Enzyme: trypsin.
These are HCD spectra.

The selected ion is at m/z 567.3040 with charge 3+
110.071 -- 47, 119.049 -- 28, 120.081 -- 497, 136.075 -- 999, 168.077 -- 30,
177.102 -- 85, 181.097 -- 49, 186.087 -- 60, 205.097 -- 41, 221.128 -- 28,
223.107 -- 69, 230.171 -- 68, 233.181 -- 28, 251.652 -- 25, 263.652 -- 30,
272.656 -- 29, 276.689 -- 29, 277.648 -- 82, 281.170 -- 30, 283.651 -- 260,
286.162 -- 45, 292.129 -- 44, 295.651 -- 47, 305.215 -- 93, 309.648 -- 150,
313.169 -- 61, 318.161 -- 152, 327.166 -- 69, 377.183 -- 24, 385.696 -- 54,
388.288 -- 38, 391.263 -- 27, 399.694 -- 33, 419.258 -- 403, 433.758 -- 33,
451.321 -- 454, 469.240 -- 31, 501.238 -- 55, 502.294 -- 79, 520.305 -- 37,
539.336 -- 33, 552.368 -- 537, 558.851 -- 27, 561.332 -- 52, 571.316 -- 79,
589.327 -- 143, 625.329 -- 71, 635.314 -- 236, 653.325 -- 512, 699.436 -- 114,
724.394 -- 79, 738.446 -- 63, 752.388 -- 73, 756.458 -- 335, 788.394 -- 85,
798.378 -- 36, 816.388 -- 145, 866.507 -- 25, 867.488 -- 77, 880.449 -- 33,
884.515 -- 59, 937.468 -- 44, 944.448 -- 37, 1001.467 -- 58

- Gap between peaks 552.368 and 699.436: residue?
  They sit 147.068 apart, and that matches phenylalanine (F) (residue mass 147.068).

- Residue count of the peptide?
  9 residues long.

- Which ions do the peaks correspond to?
  imm. F 120.081 | imm. Y 136.075 | int. GF-CO 177.102 | int. QG 186.087 | int. GF 205.097 | y2++ 276.689 | int. YQ 292.129 | intact tag 305.215 | a1 391.263 | b1 419.258 | y5-H2O++ 433.758 | y1 451.321 | b2-CH4SO 502.294 | y2 552.368 | b3-CH4SO 589.327 | a3 625.329 | b3-H2O 635.314 | b3 653.325 | y3 699.436 | y4-H2O 738.446 | b4-CH4SO 752.388 | y4 756.458 | a4 788.394 | b4-H2O 798.378 | b4 816.388 | y5-H2O 866.507 | y5-NH3 867.488 | b5-CH4SO 880.449 | y5 884.515 | b6-CH4SO 937.468 | b5 944.448 | b6 1001.467

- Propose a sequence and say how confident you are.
  [TMTpro]-NM[Oxidation]SYQGFTK[TMTpro] - 0.99